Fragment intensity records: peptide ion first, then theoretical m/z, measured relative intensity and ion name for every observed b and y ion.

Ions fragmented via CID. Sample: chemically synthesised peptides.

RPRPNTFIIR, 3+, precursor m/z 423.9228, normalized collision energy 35
175.119|45 y1
201.147|4 y3²⁺
205.635|4 b3²⁺
254.161|9 b2
274.681|4 y4²⁺
288.203|20 y2
311.183|18 b5²⁺
325.205|3 y5²⁺
361.706|8 b6²⁺
382.227|15 y6²⁺
401.287|43 y3
410.262|43 b3
430.753|4 y7²⁺
435.241|20 b7²⁺
491.783|81 b8²⁺
507.315|15 b4
508.804|9 y8²⁺
548.355|100 y4
557.330|70 y9²⁺
649.403|8 y5
763.446|1 y6
860.499|7 y7
982.558|3 b8

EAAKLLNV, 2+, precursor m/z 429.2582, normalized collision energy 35
201.087|2 b2
232.129|100 y2
329.218|4 y6²⁺
345.213|13 y3
370.719|8 b7²⁺
400.219|4 b4
458.297|47 y4
586.392|11 y5
626.387|6 b6
657.429|6 y6
740.430|6 b7

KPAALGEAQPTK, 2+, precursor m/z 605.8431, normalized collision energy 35
226.155|15 b2
248.160|4 y2
297.192|6 b3
345.213|62 y3
368.229|12 b4
369.711|2 b8²⁺
473.272|6 y4
481.313|29 b5
482.267|6 b10²⁺
532.790|10 b11²⁺
538.335|4 b6
541.796|100 y11²⁺
544.309|38 y5
667.377|23 b7
673.352|10 y6
730.373|92 y7
738.414|23 b8
843.457|46 y8
866.473|83 b9
914.494|58 y9
985.531|58 y10
1064.573|19 b11
1082.584|83 y11

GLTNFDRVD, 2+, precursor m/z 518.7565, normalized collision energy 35
171.113|8 b2
233.113|12 y2
272.160|15 b3
383.180|3 y6²⁺
386.203|6 b4
389.214|18 y3
402.704|15 b7²⁺
433.704|100 y7²⁺
452.238|68 b8²⁺
490.246|12 y8²⁺
504.241|64 y4
533.272|19 b5
648.299|10 b6
651.310|47 y5
765.353|39 y6
804.400|38 b7
866.400|33 y7
903.468|31 b8

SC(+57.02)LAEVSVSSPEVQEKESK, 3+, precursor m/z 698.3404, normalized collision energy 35
248.070|6 b2
361.154|5 b3
432.191|3 b4
537.277|2 y9²⁺
561.234|3 b5
580.793|3 y10²⁺
624.309|6 y11²⁺
660.302|4 b6
673.844|7 y12²⁺
717.360|24 y13²⁺
766.894|24 y14²⁺
831.415|34 y15²⁺
866.934|78 y16²⁺
923.476|100 y17²⁺

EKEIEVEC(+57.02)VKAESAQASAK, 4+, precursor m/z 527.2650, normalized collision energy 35
218.150|2 y2
252.642|8 y5²⁺
258.145|2 b2
288.161|5 y6²⁺
305.182|10 y3
315.161|2 b5²⁺
331.677|8 y7²⁺
364.695|7 b6²⁺
376.219|48 y4
387.187|3 b3
396.198|2 y8²⁺
415.545|3 b10³⁺
417.212|10 y12³⁺
429.216|14 b7²⁺
431.717|1 y9²⁺
439.224|2 b11³⁺
460.226|17 y13³⁺
482.238|21 b12³⁺
493.249|37 y14³⁺
495.764|8 y10²⁺
500.271|14 b4
504.278|71 y5
509.232|44 b8²⁺
511.248|9 b13³⁺
534.927|5 b14³⁺
536.263|7 y15³⁺
545.299|22 y11²⁺
558.766|2 b9²⁺
573.958|2 y16³⁺
575.315|7 y6
577.614|8 b15³⁺
601.293|6 b16³⁺
616.972|10 y17³⁺
622.813|6 b10²⁺
625.314|100 y12²⁺
629.314|10 b5
630.303|8 b17³⁺
653.982|3 b18³⁺
658.332|5 b11²⁺
659.670|2 y18³⁺
662.347|13 y7
689.835|77 y13²⁺
722.853|7 b12²⁺
728.383|7 b6
739.369|27 y14²⁺
766.369|12 b13²⁺
791.389|2 y8
801.888|13 b14²⁺
803.891|2 y15²⁺
857.425|7 b7
865.917|3 b15²⁺

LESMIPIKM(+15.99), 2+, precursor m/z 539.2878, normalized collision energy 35
166.053|2 y1
243.134|19 b2
294.148|7 y2
330.166|7 b3
418.224|1 y7²⁺
461.206|8 b4
504.285|100 y4
574.291|31 b5
617.369|15 y5
671.343|1 b6
748.410|5 y6
784.427|5 b7
835.442|46 y7
912.522|5 b8

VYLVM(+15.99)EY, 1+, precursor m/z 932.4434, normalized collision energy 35
376.223|20 b3
458.159|63 y3
475.292|11 b4
557.228|28 y4
622.327|39 b5
670.312|30 y5
751.370|100 b6
833.375|4 y6

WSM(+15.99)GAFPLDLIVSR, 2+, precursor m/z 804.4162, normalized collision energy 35
262.151|4 y2
274.119|1 b2
361.219|7 y3
421.154|3 b3
456.779|2 y8²⁺
474.303|6 y4
478.175|1 b4
549.213|11 b5
587.388|9 y5
667.860|21 y12²⁺
696.281|19 b6
702.414|5 y6
711.376|5 y13²⁺
815.499|2 y7
906.418|2 b8
912.551|100 y8
1021.445|4 b9
1059.620|57 y9
1130.657|7 y10
1134.529|3 b10
1187.678|20 y11
1247.613|5 b11
1334.714|3 y12
1346.681|4 b12
1421.746|1 y13
1433.713|1 b13

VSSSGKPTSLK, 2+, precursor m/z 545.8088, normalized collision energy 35
187.108|7 b2
260.197|5 y2
273.168|2 y5²⁺
347.229|5 y3
361.172|2 b4
365.727|2 y7²⁺
372.698|1 b8²⁺
409.243|13 y8²⁺
416.214|7 b9²⁺
418.193|4 b5
448.277|4 y4
452.759|95 y9²⁺
472.756|3 b10²⁺
496.275|100 y10²⁺
673.424|6 y6
730.446|21 y7
744.389|3 b8
817.478|18 y8
831.421|7 b9
904.510|28 y9
944.505|19 b10
991.542|5 y10

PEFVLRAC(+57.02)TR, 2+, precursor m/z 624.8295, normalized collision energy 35
227.103|9 b2
276.167|2 y2
374.171|10 b3
436.197|3 y3
438.248|2 y7²⁺
473.239|6 b4
487.250|2 b8²⁺
507.234|14 y4
511.782|100 y8²⁺
576.303|3 y9²⁺
586.324|4 b5
742.425|6 b6
776.420|1 y6
813.462|2 b7
973.492|2 b8
1074.540|4 b9

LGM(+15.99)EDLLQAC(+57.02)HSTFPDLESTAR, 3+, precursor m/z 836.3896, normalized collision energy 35
282.143|1 y5²⁺
318.148|2 b3
396.198|2 y7²⁺
434.236|8 y4
444.725|19 y8²⁺
447.191|5 b4
518.259|12 y9²⁺
562.218|8 b5
563.278|10 y5
568.783|2 y10²⁺
612.299|3 y11²⁺
642.789|4 b11²⁺
675.302|8 b6
676.362|19 y6
680.828|10 y12²⁺
686.305|7 b12²⁺
736.829|14 b13²⁺
760.844|14 y13²⁺
788.386|20 b7
791.389|18 y7
796.362|54 y14²⁺
810.363|43 b14²⁺
858.890|3 b15²⁺
860.391|29 y15²⁺
888.442|100 y8
916.444|39 b8
972.945|4 b17²⁺
973.475|38 y17²⁺
987.482|7 b9
1030.989|45 y18²⁺
1035.510|23 y9
1037.466|8 b18²⁺
1095.510|43 y19²⁺
1131.506|2 b20²⁺
1136.558|11 y10
1147.512|5 b10
1167.025|3 b21²⁺
1169.028|5 y20²⁺
1197.539|18 y21²⁺
1223.590|5 y11
1360.649|2 y12
1472.651|3 b13
1619.719|4 b14

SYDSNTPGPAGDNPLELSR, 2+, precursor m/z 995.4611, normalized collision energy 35
375.235|5 y3
504.278|5 y4
567.205|3 b5
584.801|2 y11²⁺
661.839|17 y13²⁺
668.252|15 b6
712.362|8 y14²⁺
714.414|12 y6
769.384|2 y15²⁺
812.900|7 y16²⁺
822.326|1 b8
828.457|15 y7
870.413|10 y17²⁺
943.484|3 y8
951.945|2 y18²⁺
1000.506|4 y9
1162.465|5 b12
1168.596|9 y11
1225.617|7 y12
1276.508|6 b13
1322.670|100 y13
1423.718|7 y14
1486.645|2 b15
1537.760|2 y15
1615.687|5 b16
1728.771|4 b17
1815.803|2 b18

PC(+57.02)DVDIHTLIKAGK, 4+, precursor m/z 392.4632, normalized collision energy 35
147.113|1 y1
258.091|2 b2
275.171|6 y3
289.852|7 y8³⁺
327.547|100 y9³⁺
365.745|8 y7²⁺
373.118|6 b3
398.912|2 y11³⁺
403.266|2 y4
419.182|2 b7²⁺
434.274|10 y8²⁺
437.254|2 y12³⁺
469.705|2 b8²⁺
472.186|2 b4
474.247|3 b13³⁺
490.598|3 y13³⁺
490.816|4 y9²⁺
516.350|2 y5
526.247|2 b9²⁺
548.330|4 y10²⁺
582.790|2 b10²⁺
587.213|30 b5